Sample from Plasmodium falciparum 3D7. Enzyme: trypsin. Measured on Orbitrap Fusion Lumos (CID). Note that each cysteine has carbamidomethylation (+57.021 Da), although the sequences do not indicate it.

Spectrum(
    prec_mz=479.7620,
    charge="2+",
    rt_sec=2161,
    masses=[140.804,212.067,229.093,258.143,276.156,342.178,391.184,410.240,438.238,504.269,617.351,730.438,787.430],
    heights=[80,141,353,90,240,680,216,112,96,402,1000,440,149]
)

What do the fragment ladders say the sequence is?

Precursor neutral mass is 957.509 Da (m/z 479.7620, charge state 2+).

From the C-terminus, the y series, with water plus one proton (19.018) as its origin:
y2 276.156: +257.138 = a gap that could be E + K, or R + T
y3 391.184: +115.028 = D
y4 504.269: +113.085 = L/I
y5 617.351: +113.082 = L/I
y6 730.438: +113.087 = L/I
From the final y ion to the whole peptide (MH+): 228.08 = a gap that could be M + P, or N + N

b fragments, read from the N-terminus, starting with one proton (1.007):
b2 229.093: +228.086 = a gap that could be M + P, or N + N
b3 342.178: +113.085 = L/I

So far the sequence reads {228.086}LLLD{257.138}, with masses in place of the unread parts. Mass does not tell L from I, so L stands for either.

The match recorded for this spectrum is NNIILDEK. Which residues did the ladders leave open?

Gap 228.086 -> NN (228.086)
Gap 257.138 -> EK (257.138)
Peptide mass: 957.513 Da (calculated).

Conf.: 0.99
Ion assignments:
mz,ion
212.07,b2-NH3
229.09,b2
258.14,y2-H2O
276.16,y2
342.18,b3
391.18,y3
438.24,b4-NH3
504.27,y4
617.35,y5
730.44,y6